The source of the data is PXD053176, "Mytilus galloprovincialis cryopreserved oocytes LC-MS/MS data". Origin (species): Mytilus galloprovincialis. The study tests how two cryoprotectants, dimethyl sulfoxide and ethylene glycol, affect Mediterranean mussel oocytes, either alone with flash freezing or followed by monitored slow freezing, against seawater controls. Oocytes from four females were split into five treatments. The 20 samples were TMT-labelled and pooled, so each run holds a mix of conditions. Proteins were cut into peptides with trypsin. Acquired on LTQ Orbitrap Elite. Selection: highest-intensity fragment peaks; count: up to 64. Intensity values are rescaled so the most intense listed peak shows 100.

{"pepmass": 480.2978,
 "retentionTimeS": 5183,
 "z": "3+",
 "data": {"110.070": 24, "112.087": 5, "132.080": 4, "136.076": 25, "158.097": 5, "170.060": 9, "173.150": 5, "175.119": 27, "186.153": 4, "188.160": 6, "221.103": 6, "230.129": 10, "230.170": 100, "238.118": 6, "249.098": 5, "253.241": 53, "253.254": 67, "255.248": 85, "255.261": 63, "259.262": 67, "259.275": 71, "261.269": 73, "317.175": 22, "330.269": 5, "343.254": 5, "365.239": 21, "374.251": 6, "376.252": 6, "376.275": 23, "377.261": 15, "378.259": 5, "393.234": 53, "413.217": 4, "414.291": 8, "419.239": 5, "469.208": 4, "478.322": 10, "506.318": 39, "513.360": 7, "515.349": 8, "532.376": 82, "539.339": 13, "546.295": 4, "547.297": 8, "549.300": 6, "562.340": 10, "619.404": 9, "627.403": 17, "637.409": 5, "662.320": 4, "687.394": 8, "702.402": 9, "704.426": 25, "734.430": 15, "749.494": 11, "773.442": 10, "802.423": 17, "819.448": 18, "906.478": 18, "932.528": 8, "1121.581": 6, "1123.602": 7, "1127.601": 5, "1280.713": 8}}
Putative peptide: [+229.1629]-LAVNHLADK[+229.1629], strong, 90%
Modifications: a TMT 6/10/11-plex tag on the N-terminus and a TMT 6/10/11-plex tag on K9
Molecular formula: C59[13C]8H113N15[15N]2O17
Backbone bonds with an ion: 6 of 8
Peaks accounted for: y1 at 376.28 | y3 at 562.34 | b1 at 343.25 | b2 at 414.29 | b3 at 513.36 | b4 at 627.40 | immonium H at 110.07 | cleaved tag at 230.17